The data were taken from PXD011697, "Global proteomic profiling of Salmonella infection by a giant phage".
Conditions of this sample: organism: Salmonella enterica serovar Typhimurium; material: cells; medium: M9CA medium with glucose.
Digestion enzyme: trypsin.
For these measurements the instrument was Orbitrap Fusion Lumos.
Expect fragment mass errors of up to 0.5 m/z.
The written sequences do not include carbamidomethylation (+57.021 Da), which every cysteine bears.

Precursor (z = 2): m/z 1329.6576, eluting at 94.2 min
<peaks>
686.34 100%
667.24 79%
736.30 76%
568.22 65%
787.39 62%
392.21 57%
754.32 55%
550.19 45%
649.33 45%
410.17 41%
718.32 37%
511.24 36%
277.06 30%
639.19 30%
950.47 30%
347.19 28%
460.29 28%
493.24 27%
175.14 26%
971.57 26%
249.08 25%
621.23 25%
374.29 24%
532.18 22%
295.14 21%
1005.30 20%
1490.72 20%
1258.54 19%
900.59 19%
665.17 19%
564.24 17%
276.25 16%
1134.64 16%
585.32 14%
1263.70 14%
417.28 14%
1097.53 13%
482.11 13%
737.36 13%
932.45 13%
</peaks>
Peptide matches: {"[+43.0058]-NHDTGVSPVFAGGIEYAITPEIATR": 0.90}
Labelled peaks:
175.14: y(1)
276.25: y(2)
277.06: b(2)-18
295.14: b(2)
347.19: y(3)
392.21: b(3)-18
410.17: b(3)
460.29: y(4)
493.24: b(4)-18
511.24: b(4)
550.19: b(5)-18
568.22: b(5)
649.33: b(6)-18
667.24: b(6)
686.34: y(6)
736.30: b(7)-18
754.32: b(7)
787.39: y(7)
900.59: y(8)
932.45: b(9)-18
950.47: b(9)
971.57: y(9)
1097.53: b(10)
1134.64: y(10)
1263.70: y(11)
1490.72: y(14)